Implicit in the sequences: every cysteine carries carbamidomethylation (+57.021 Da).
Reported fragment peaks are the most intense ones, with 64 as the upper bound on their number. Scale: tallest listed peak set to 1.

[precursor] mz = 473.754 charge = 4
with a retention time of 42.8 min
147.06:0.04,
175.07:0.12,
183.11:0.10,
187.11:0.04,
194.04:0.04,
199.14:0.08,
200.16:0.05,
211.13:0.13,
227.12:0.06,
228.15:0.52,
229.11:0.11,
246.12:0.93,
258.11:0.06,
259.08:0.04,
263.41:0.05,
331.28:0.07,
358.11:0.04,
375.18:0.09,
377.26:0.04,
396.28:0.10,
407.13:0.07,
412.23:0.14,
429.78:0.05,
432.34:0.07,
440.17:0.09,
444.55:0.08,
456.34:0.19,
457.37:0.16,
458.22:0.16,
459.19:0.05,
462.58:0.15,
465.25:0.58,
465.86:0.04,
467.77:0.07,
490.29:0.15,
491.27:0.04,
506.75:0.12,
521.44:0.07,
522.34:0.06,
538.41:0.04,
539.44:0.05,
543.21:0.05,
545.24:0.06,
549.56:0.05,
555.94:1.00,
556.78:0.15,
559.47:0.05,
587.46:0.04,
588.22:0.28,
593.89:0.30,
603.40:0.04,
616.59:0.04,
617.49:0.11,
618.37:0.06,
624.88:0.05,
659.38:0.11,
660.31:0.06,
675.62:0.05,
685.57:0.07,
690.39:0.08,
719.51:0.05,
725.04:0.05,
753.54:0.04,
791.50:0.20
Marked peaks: 175.07 [y1 +R] | 246.12 [y2 +A] | 462.58 [y8²⁺] | 617.49 [y11²⁺ +PNV] | 412.23 [y11³⁺] | 506.75 [y13³⁺ +FH] | 555.94 [y14³⁺ +F] | 593.89 [y15³⁺ +N] | 228.15 [b2 +LN] | 375.18 [b3 +F] | 659.38 [b5 +FH] | 211.13 [b2-NH3] | 358.11 [b3-NH3] | 660.31 [b5 13C]
Candidate: LNFFHPNVIGHEQIAR (firm)
PTMs: none | Explained intensity: 47% | Bond coverage: 7 of 15 | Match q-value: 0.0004 | Order not shown by the fragments: F4-H5, P6-V8, I9-I14

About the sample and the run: Taxon: Cutibacterium granulosum DSM 20700. Protease for the digest: trypsin. Fragment spectra were generated by CID and measured on Orbitrap Fusion Lumos. The fragment scans are low resolution (about ±0.5 m/z).